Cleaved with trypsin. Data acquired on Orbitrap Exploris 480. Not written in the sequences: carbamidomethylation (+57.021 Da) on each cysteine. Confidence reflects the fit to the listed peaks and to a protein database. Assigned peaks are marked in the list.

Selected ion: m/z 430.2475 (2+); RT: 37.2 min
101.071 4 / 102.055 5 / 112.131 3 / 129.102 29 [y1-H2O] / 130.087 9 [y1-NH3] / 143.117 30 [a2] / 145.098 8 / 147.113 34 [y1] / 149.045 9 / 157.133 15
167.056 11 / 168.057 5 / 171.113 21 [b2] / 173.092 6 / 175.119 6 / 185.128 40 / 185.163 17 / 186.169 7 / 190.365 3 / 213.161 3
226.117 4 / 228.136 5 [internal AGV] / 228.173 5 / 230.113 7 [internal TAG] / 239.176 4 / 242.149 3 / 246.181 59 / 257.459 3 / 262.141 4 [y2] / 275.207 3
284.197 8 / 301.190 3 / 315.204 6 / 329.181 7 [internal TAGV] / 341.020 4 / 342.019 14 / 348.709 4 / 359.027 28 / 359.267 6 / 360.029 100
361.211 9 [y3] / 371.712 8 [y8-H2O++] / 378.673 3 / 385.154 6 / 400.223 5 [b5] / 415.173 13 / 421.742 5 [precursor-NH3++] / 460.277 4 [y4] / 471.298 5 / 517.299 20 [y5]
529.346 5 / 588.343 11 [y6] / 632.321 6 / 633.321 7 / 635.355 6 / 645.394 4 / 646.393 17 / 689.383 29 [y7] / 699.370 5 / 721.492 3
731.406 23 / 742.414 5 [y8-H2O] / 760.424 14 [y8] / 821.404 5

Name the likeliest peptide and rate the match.
#1 VATAGVVS(+27.99)K - probable

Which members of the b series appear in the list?
b2 and b5.

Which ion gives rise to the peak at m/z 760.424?
What appears at m/z 760.424 is y8, namely the last 8 residues (ATAGVVSK), charge 1+.

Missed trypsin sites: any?
No missed sites.

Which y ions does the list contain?
y1, y2, y3, y4, y5, y6, y7 and y8.